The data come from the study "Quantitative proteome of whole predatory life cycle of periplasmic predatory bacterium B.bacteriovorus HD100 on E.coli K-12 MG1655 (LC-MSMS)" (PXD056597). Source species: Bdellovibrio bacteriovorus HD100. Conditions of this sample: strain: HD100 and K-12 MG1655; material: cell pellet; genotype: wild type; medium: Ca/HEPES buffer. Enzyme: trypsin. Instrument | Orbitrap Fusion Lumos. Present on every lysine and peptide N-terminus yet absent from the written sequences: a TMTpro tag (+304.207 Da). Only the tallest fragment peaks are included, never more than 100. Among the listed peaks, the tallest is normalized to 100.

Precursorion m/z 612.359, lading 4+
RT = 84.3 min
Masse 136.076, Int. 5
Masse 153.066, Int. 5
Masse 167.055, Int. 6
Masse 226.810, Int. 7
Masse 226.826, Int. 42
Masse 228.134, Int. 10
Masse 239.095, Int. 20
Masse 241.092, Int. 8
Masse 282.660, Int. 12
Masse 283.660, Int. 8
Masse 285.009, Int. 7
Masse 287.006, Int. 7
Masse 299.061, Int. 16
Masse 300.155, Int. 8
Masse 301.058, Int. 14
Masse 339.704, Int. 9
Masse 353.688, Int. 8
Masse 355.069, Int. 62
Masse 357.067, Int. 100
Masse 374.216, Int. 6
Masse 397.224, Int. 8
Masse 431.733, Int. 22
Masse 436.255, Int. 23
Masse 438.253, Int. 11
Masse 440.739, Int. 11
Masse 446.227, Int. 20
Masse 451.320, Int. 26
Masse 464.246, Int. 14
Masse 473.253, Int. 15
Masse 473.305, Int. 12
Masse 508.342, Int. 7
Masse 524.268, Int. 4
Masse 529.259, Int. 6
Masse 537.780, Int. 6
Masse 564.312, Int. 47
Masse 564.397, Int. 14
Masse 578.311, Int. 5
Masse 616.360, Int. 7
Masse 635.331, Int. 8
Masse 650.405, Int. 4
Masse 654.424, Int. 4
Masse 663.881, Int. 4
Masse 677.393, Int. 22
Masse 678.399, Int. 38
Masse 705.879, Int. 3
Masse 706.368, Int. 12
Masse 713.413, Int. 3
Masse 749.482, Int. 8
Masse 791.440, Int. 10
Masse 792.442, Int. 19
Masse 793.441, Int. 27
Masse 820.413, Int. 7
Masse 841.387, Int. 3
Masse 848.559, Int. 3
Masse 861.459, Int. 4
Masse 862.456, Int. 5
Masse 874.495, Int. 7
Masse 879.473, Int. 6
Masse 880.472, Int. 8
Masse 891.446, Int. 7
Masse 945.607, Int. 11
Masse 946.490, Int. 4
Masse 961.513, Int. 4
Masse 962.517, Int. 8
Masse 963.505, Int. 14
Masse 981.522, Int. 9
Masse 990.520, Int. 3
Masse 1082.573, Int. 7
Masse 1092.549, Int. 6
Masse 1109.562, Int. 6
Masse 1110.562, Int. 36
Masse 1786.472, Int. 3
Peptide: DASGANAVGEILVPVGQLK
Estimated confidence: 90%
Modifications: only the fixed ones
Molecular formula: C96[13C]14H186N24[15N]4O33
Matched intensity: 13%
Backbone bonds with an ion: 11 of 18
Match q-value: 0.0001
Observed mass: 2445.407 Da
Order taken from the database: D1-S3, G9-V13, G16-Q17
Assignments: 451.320 = y1, 564.397 = y2, 749.482 = y4, 848.559 = y5, 945.607 = y6, 473.305 = y6++, 578.311 = b3, 635.331 = b4, 706.368 = b5, 820.413 = b6, 891.446 = b7, 990.520 = b8, 962.517 = a8